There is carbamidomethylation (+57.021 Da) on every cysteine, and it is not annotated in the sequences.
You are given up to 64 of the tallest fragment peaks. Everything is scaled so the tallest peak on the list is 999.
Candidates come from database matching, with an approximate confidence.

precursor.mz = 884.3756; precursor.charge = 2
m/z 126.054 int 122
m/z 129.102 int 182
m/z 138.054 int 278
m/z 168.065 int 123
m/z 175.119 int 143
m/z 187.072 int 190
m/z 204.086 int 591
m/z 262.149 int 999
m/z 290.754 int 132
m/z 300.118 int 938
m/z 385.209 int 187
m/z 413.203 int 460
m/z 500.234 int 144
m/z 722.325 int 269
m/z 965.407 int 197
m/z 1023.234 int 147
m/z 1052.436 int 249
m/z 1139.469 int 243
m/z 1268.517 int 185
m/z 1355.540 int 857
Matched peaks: 175.119 y(1); 262.149 y(2); 722.325 y(6); 965.407 y(9); 1052.436 y(10); 1139.469 y(11); 1268.517 y(12); 1355.540 y(13); 300.118 b(3); 413.203 b(4); 500.234 b(5); 385.209 a(4); 187.072 internal-AD
Proposed peptide: [Acetyl]-AADISESSGADCKGDSR, almost certain
Chemical formula: C67H110N22O32S
Calculated monoisotopic mass: 1766.7377 Da
Bond coverage: 9 of 16
Observed mass: 1766.737 Da
Stretches of unproven order: A1-D3, G9-D11, C12-D15

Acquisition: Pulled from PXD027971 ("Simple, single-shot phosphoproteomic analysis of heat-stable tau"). Organisms in this study: Macaca mulatta and Rattus norvegicus. Experimental condition: material: dorsolateral prefrontal cortex; time: 15.5 years of age; age group: young; extract: heat-stable fraction, total lysate (unenriched). Cleavage enzyme: trypsin. Which instrument? Q Exactive.